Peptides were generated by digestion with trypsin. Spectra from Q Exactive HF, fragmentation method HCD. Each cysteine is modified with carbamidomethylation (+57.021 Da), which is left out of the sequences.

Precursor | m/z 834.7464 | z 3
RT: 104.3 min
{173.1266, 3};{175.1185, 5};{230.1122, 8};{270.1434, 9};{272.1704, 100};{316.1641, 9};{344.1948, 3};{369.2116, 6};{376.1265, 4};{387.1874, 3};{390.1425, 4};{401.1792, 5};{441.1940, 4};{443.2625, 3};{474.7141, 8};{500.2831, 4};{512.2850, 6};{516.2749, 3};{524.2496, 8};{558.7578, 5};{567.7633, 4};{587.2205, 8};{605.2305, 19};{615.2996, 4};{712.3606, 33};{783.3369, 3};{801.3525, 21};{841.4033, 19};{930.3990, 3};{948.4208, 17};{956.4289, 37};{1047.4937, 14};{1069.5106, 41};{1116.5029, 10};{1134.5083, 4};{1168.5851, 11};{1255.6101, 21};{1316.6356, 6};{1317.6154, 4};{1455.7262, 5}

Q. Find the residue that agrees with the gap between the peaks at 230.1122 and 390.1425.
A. The interval measures 160.0303 and matches cysteine (C) with carbamidomethylation, residue mass 160.0306.

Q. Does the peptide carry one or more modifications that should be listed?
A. No modifications to list.

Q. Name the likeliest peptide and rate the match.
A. TQCSQPVFVSISVIDEPDLDPR
Conf.: high

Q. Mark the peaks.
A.
  175.1185 y1
  230.1122 b2
  272.1704 y2
  344.1948 int PVF
  376.1265 int QCS
  390.1425 b3
  441.1940 int PDLD
  443.2625 int PVFV
  500.2831 y4
  587.2205 b5-H2O
  605.2305 b5
  712.3606 y6
  783.3369 b7-H2O
  801.3525 b7
  841.4033 y7
  948.4208 b8
  956.4289 y8
  1047.4937 b9
  1069.5106 y9
  1116.5029 b10-H2O
  1134.5083 b10
  1168.5851 y10
  1255.6101 y11
  1316.6356 b12-H2O
  1317.6154 b12-NH3
  1455.7262 y13

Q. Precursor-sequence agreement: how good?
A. The computed m/z is 834.7442; the error is therefore +2.6 ppm.

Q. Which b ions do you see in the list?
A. b2, b3, b5, b7, b8, b9 and b10.

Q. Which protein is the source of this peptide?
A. Cadherin-related family member 2 (Cdhr2, E9Q7P9, Mus musculus), residues 219 to 240.